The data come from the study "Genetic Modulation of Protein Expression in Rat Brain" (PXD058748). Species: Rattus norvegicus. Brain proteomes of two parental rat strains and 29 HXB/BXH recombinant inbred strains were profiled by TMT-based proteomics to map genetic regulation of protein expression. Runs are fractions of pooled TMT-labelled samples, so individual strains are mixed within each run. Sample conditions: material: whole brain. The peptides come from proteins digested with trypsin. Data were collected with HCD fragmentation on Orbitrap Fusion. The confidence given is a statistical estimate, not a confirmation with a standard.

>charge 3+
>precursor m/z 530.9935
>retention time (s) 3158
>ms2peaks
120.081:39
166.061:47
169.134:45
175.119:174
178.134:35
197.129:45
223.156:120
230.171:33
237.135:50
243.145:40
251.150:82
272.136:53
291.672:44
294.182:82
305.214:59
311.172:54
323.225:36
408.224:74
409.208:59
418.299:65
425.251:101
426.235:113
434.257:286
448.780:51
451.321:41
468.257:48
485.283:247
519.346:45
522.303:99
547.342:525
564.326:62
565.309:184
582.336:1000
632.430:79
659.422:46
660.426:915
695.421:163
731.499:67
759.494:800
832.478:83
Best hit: [TMTpro]-ELLVHLPPVNR
Confidence: 0.99
Modified residues: a TMTpro tag on the N-terminus
Monoisotopic mass: 1589.9578 Da
Error: +0.5 ppm
Matched intensity: 87%
Bond coverage: 8 of 10
Precursor neutral mass: 1589.959 Da
Residues whose order the peaks leave open: P8-N10
Peak labels: 175.119 -> y_1 | 485.283 -> y_4 | 243.145 -> y_4++ | 582.336 -> y_5 | 291.672 -> y_5++ | 695.421 -> y_6 | 832.478 -> y_7 | 434.257 -> b_1 | 547.342 -> b_2 | 660.426 -> b_3 | 759.494 -> b_4 | 448.780 -> b_5++ | 272.136 -> y_2-NH3 | 468.257 -> y_4-NH3 | 565.309 -> y_5-NH3 | 519.346 -> a_2 | 632.430 -> a_3 | 731.499 -> a_4 | 169.134 -> int(PV-CO) | 197.129 -> int(PV) | 223.156 -> int(HL-CO) | 237.135 -> int(VH) | 251.150 -> int(HL) | 294.182 -> int(PPV) | 311.172 -> int(PVN) | 408.224 -> int(PPVN) | 305.214 -> intact tag